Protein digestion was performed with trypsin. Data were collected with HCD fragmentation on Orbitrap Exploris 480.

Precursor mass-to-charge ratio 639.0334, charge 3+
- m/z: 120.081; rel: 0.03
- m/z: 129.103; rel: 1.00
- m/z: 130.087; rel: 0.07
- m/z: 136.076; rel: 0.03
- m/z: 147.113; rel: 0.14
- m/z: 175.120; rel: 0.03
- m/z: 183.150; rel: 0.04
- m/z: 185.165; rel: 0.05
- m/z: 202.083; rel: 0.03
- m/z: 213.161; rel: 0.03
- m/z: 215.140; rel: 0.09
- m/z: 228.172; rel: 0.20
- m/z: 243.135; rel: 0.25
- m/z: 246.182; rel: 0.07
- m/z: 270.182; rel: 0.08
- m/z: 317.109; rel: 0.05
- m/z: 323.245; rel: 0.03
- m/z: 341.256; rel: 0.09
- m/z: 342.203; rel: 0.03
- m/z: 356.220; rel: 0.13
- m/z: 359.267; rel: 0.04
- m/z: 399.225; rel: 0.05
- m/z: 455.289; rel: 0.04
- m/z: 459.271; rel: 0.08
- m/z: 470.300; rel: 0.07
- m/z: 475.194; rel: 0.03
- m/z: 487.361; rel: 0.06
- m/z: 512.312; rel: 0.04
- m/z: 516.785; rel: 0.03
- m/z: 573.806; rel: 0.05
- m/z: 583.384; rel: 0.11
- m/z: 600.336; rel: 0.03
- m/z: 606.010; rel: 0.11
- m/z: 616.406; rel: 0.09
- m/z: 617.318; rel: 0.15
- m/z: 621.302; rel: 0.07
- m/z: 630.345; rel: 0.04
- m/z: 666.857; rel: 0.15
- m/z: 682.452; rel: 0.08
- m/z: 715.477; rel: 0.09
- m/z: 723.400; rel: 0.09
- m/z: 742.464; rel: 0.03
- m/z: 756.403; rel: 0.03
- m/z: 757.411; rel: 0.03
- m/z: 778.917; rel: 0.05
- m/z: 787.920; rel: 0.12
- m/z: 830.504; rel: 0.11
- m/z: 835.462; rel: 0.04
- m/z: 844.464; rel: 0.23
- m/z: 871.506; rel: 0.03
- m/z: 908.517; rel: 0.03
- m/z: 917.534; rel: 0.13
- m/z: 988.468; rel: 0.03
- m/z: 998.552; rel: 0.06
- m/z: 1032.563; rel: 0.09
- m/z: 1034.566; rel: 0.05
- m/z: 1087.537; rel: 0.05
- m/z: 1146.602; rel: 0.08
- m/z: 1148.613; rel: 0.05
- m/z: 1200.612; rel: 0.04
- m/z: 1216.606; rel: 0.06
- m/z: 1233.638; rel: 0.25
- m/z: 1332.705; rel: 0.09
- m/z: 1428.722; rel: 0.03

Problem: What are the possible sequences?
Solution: VKIEIVSNDSDVEKIVK (0.99)

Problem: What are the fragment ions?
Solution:
129.10 → y1-H2O
1233.64 → y11
243.14 → internal IE
844.46 → y15^2+
228.17 → b2
666.86 → y12^2+
617.32 → y11^2+
147.11 → y1
356.22 → internal IEI
917.53 → y8
787.92 → y14^2+
830.50 → y7
606.01 → y16^3+
583.38 → b5
723.40 → y13^2+
616.41 → y5
215.14 → internal IE-CO
715.48 → y6
1032.56 → y9
341.26 → b3
1332.71 → y12
1146.60 → y10
682.45 → b6
459.27 → y8^2+
246.18 → y2
130.09 → y1-NH3
470.30 → b4
487.36 → y4
998.55 → b9
1216.61 → y11-NH3
185.17 → internal IV-CO
778.92 → b14^2+
573.81 → y10^2+
317.11 → internal SND
455.29 → internal IEIV
1200.61 → b11
359.27 → y3
835.46 → b15^2+
213.16 → internal IV
516.79 → y9^2+
342.20 → internal EIV
908.52 → y16^2+
1428.72 → b13
323.25 → b3-H2O
202.08 → internal SN